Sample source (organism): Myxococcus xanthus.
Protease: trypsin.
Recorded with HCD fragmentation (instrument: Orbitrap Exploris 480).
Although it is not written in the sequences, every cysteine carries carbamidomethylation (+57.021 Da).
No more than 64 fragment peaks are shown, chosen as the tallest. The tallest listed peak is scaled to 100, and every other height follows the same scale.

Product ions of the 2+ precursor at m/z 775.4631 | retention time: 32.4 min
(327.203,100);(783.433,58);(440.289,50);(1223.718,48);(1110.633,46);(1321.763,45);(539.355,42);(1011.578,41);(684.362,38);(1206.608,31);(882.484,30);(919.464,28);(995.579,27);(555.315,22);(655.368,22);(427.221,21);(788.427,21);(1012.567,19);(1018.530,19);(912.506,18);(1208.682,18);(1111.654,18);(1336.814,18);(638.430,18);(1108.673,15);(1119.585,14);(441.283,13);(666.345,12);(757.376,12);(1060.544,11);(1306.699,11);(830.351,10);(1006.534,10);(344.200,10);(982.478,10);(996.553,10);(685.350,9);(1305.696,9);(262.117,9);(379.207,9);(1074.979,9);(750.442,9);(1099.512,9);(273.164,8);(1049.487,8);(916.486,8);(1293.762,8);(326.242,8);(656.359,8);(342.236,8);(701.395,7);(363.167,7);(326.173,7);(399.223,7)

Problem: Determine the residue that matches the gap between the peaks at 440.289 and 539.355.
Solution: The gap is 99.066, which matches valine (V), residue mass 99.068.

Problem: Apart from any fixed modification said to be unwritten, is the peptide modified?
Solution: No modifications to list.

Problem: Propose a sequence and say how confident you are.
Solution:
  NVILVVEKPSELPL 99%

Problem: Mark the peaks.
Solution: 326.24 (int. VIL), 327.20 (b3), 342.24 (y3), 427.22 (int. PSEL), 440.29 (b4), 539.36 (b5), 638.43 (b6), 655.37 (y6), 701.40 (b13-NH3++), 750.44 (b7-NH3), 912.51 (y8), 1011.58 (y9), 1110.63 (y10), 1208.68 (b11), 1223.72 (y11), 1321.76 (b12), 1336.81 (y12)

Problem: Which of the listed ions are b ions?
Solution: b3, b4, b5, b6, b11 and b12.

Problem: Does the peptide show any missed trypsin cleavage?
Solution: The peptide contains none.

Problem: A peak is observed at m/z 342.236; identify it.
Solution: That peak, m/z 342.236, is y3: the last 3 residues (LPL), charge 1+.

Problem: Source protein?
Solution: Biosynthetic arginine decarboxylase (speA, A0A7Y4IF32), residues 193 to 206.